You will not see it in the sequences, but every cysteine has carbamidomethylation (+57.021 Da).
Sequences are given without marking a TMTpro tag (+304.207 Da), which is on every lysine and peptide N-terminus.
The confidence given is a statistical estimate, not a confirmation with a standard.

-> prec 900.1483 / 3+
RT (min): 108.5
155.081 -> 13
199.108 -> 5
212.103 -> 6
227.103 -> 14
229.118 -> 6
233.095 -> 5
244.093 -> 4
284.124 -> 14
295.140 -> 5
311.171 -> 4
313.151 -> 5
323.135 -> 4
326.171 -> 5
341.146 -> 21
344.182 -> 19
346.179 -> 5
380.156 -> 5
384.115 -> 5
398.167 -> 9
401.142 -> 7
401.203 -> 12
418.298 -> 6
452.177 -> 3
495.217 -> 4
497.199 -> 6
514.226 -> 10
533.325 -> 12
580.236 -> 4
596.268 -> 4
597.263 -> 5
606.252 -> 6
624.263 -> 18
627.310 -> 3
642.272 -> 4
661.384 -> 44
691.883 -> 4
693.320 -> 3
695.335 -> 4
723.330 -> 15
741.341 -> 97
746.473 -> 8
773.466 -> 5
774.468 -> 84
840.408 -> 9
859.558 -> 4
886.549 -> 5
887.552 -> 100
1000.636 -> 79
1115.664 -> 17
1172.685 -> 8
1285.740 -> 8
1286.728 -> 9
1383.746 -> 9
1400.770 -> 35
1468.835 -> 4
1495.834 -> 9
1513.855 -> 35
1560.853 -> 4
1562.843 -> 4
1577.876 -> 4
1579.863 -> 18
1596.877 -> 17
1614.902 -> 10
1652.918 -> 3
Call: LDQILLN(deam)GNNITMLVPGGEGPEV
Est. probability: 99%
Modified residues: deamidation on N7
Theoretical neutral mass: 2697.4220 Da
Mass error: +0.4 ppm
Bond coverage: 16 of 22
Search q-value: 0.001
Neutral mass: 2697.423 Da
Peaks accounted for: 155.081: int PG, 199.108: int PE-CO, 212.103: int PGG, 227.103: int PE, 229.118: y2-H2O, 233.095: int TM, 244.093: int DQ, 284.124: int EGP, 311.171: int VPGG, 326.171: y3-H2O, 341.146: int PGGE, 344.182: y3, 346.179: int ITM, 398.167: int PGGEG, 401.142: int N(deam)GNN, 401.203: y4, 418.298: b1, 495.217: int PGGEGP, 533.325: b2, 661.384: b3, 723.330: y8-H2O, 741.341: y8, 746.473: a4, 774.468: b4, 840.408: y9, 859.558: a5, 887.552: b5, 1000.636: b6, 1115.664: b7, 1172.685: b8, 1286.728: b9, 1383.746: b10-NH3, 1400.770: b10, 1495.834: b11-H2O, 1513.855: b11, 1596.877: b12-H2O, 1614.902: b12

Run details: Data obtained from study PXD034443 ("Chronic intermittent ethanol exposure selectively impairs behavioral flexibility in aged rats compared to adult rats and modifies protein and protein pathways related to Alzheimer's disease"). This one is from Rattus norvegicus. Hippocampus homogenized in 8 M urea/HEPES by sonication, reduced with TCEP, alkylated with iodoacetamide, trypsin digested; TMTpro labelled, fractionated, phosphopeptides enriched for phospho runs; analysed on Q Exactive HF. Proteolysis: trypsin. Mass spectrometer used: Q Exactive HF.